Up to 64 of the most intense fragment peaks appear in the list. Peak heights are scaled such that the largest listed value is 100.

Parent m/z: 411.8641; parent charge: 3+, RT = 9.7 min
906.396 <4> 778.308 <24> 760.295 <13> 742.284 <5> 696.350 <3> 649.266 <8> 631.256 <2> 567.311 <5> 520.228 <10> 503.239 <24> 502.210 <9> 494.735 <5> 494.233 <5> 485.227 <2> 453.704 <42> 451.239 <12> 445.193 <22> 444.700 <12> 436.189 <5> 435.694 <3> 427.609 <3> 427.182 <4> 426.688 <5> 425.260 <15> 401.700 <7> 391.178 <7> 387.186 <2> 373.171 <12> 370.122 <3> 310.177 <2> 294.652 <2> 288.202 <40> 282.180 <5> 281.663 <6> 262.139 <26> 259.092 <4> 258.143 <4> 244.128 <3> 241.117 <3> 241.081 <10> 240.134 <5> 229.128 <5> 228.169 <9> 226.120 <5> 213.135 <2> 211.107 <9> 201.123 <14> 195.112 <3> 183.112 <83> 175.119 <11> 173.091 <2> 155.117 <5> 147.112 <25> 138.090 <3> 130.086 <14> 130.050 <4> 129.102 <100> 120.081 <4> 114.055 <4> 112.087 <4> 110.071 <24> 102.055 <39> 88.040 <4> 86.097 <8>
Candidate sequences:
* EVVKEEEEDK: 0.90
Modified residues: none | Formula: C51H84N12O23 | Theoretical neutral mass: 1232.5772 Da | Error: -5.5 ppm | Cleavages seen: 8 of 9 | Source protein: Protein Jumonji (JARID2, Q92833) | Species: Homo sapiens | Precursor neutral mass: 1232.570 Da | Residues whose order the peaks leave open: E1-V2
Peak identities:
906.396 <4> [y7+] 778.308 <24> [y6+] 760.295 <13> [y6-H2O+] 742.284 <5> [?] 696.350 <3> [b6-H2O+] 649.266 <8> [y5+] 631.256 <2> [y5-H2O+] 567.311 <5> [b5-H2O+] 520.228 <10> [y4+] 503.239 <24> [y8++] 502.210 <9> [y4-H2O+] 494.735 <5> [y8-H2O++ 13C] 494.233 <5> [y8-H2O++] 485.227 <2> [?] 453.704 <42> [y7++] 451.239 <12> [?] 445.193 <22> [y7-NH3++] 444.700 <12> [y7-H2O++] 436.189 <5> [?] 435.694 <3> [?] 427.609 <3> [?] 427.182 <4> [?] 426.688 <5> [?] 425.260 <15> [?] 401.700 <7> [?] 391.178 <7> [y3+] 387.186 <2> [internal KEE] 373.171 <12> [y3-H2O+] 370.122 <3> [?] 310.177 <2> [b3-H2O+] 294.652 <2> [?] 288.202 <40> [?] 282.180 <5> [?] 281.663 <6> [?] 262.139 <26> [y2+] 259.092 <4> [internal EE] 258.143 <4> [internal KE] 244.128 <3> [y2-H2O+] 241.117 <3> [?] 241.081 <10> [internal EE-H2O] 240.134 <5> [internal KE-H2O] 229.128 <5> [?] 228.169 <9> [internal VK] 226.120 <5> [?] 213.135 <2> [?] 211.107 <9> [b2-H2O+] 201.123 <14> [a2+] 195.112 <3> [?] 183.112 <83> [?] 175.119 <11> [?] 173.091 <2> [?] 155.117 <5> [?] 147.112 <25> [y1+] 138.090 <3> [?] 130.086 <14> [y1-NH3+] 130.050 <4> [?] 129.102 <100> [y1-H2O+] 120.081 <4> [?] 114.055 <4> [?] 112.087 <4> [?] 110.071 <24> [?] 102.055 <39> [a1+] 88.040 <4> [imm(D)] 86.097 <8> [?]

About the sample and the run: Sampled organism(s): Homo sapiens. The sample: strain: K562; treatment: none (nuclear proteome); extract: nuclear extract, FASP digest; method: label-free, SAX fractionation; fraction: SAX pH 4. The digest was prepared with trypsin. Fragmentation technique: HCD.